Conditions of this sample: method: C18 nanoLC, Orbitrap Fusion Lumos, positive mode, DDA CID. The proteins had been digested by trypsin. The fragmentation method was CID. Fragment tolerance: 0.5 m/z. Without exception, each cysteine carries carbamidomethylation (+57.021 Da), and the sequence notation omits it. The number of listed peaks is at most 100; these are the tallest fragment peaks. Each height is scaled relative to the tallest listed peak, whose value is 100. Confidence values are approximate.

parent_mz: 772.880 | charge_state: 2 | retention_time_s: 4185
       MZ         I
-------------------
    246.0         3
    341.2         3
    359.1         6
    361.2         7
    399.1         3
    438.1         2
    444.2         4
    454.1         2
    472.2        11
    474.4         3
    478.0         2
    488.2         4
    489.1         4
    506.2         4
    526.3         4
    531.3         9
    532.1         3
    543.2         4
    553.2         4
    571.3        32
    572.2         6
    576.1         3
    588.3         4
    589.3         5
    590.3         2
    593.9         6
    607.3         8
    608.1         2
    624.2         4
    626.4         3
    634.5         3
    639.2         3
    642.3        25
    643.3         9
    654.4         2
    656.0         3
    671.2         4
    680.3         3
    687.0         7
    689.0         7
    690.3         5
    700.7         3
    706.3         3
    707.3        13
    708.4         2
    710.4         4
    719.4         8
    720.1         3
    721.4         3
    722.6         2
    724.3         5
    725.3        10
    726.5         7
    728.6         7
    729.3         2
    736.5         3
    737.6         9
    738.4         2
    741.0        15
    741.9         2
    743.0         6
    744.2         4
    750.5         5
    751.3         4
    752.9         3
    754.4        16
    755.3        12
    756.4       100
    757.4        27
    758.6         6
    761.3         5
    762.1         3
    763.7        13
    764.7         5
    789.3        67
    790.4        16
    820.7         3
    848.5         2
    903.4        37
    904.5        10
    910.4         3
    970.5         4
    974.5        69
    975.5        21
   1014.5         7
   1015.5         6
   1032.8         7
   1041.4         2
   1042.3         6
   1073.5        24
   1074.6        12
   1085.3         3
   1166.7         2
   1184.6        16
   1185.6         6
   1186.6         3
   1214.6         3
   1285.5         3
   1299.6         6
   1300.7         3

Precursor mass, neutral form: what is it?
With 1.00728 as the proton mass, (m/z − 1.00728) × 2 = 1543.745 Da.

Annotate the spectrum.
361.2 (y_3 +DAR); 474.4 (y_4 +L); 531.3 (y_5 +G); 756.4 (y_7 +PQ); 903.4 (y_8 +M[Oxidation]); 974.5 (y_9 +A); 1073.5 (y_10 +V); 359.1 (b_3 +GDW); 472.2 (b_4 +L); 571.3 (b_5 +V); 642.3 (b_6 +A); 789.3 (b_7 +M[Oxidation]); 1014.5 (b_9 +PQ); 1184.6 (b_11 +GL); 1299.6 (b_12 +D); 341.2 (b_3-H2O); 454.1 (b_4-H2O); 553.2 (b_5-H2O); 444.2 (a_4); 543.2 (a_5); 763.7 (precursor-H2O^2+); 532.1 (y_5 isotope); 572.2 (b_5 isotope); 643.3 (b_6 isotope); 757.4 (y_7 isotope); 790.4 (b_7 isotope); 904.5 (y_8 isotope); 975.5 (y_9 isotope); 1074.6 (y_10 isotope); 1185.6 (b_11 isotope); 1300.7 (b_12 isotope)

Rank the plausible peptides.
GDWLVAM[Oxidation]PQGLDAR
Conf.: almost certain, 99%

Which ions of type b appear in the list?
b3, b4, b5, b6, b7, b9, b11 and b12.

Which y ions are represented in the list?
y3, y4, y5, y7, y8, y9 and y10.

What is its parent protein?
Probable acrylyl-CoA reductase AcuI (acuI, P26646), residues 106 to 119.

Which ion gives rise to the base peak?
The signal at m/z 756.4 is annotated y_7: the last 7 residues (PQGLDAR), charge 1+.